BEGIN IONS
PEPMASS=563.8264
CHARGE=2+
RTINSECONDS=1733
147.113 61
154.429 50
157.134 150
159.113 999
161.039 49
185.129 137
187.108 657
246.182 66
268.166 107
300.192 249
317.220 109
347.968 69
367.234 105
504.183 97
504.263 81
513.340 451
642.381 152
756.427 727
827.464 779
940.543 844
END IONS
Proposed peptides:
- SVLANEPVAVK [almost certain, 99%]
Modifications: none
Molecular formula: C50H87N13O16
Precursor error: -1.0 ppm
Share of listed intensity explained: 94%
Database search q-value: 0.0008
Protein: Probable alpha,alpha-trehalose-phosphate synthase [UDP-forming] 7 (TPS7, Q9LMI0)
Specificity: one end was not made by the enzyme
Residues whose order the peaks leave open: S1-V2, P7-V8
Peak annotations:
* 147.113 = y1
* 246.182 = y2
* 317.220 = y3
* 513.340 = y5
* 642.381 = y6
* 756.427 = y7
* 827.464 = y8
* 940.543 = y9
* 187.108 = b2
* 300.192 = b3
* 159.113 = a2
* 157.134 = int(LA-CO)
* 185.129 = int(LA)
* 268.166 = int(PVA)
* 367.234 = int(PVAV)

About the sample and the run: Sample from Arabidopsis thaliana. The proteins were cleaved with trypsin.